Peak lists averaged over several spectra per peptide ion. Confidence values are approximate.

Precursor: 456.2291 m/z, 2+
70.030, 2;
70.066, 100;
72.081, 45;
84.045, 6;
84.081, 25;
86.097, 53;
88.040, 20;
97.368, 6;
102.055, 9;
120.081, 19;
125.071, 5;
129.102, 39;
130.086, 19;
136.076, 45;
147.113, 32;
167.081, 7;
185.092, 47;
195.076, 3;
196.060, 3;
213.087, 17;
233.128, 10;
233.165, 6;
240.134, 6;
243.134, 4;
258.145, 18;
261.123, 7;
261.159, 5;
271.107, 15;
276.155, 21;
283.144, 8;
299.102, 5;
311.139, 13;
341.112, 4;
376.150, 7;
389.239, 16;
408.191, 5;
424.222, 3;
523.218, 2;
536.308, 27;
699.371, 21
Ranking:
  DPYFIEK | 99%
Chemical formula: C44H62N8O13
Protein: Citrate synthase (gltA, P0ABH7)
Residues: 350-356
Taxon: Escherichia coli
Order not shown by the fragments: D1-P2
Peak assignments: {"147.113": "y1 +K", "276.155": "y2 +E", "389.239": "y3 +I", "536.308": "y4 +F", "699.371": "y5 +Y", "213.087": "b2 +DP", "376.150": "b3 +Y", "523.218": "b4 +F", "129.102": "y1-18", "130.086": "y1-17", "258.145": "y2-18", "195.076": "b2-18", "88.040": "a1", "185.092": "a2", "233.128": "internal PY-28", "233.165": "internal FI-28", "243.134": "internal IE", "261.123": "internal PY", "261.159": "internal FI", "283.144": "internal YF-28", "311.139": "internal YF", "408.191": "internal PYF", "424.222": "internal YFI", "70.066": "Imm-P", "84.045": "Imm-E-18", "84.081": "Imm-K-17", "86.097": "Imm-L/I", "102.055": "Imm-E", "120.081": "Imm-F", "136.076": "Imm-Y"}

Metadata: Species: Escherichia coli. Ions fragmented via HCD.